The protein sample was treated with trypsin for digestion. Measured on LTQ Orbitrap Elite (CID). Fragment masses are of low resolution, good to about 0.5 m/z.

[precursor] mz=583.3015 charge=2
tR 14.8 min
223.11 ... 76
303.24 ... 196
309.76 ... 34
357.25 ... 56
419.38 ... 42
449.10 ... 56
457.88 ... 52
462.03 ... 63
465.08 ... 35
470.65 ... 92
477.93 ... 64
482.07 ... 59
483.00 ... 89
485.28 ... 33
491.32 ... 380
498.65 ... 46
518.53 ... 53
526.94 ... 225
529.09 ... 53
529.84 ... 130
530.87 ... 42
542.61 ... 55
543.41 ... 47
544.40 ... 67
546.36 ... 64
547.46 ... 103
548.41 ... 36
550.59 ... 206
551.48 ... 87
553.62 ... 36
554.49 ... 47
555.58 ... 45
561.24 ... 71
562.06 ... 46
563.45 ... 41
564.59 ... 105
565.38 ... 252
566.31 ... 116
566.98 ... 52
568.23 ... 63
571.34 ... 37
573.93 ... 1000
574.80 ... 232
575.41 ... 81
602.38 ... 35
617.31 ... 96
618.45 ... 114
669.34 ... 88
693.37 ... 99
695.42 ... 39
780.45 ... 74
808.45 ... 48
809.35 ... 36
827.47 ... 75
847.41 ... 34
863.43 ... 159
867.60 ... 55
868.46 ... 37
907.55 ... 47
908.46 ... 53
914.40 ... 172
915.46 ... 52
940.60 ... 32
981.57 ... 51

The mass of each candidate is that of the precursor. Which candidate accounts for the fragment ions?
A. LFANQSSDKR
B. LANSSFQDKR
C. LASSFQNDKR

Option B: LANSSFQDKR.

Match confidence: 0.99
Fragment annotation: y2 +KR = 303.24 | y4 +QD = 546.36 | y5 +F = 693.37 | y6 +S = 780.45 | y7 +S = 867.60 | y8 +N = 981.57 | y8^2 = 491.32 | y9^2 +A = 526.94 | b8 = 863.43 | b6-18 = 602.38 | precursor-18^2 = 573.93 | y7 13C = 868.46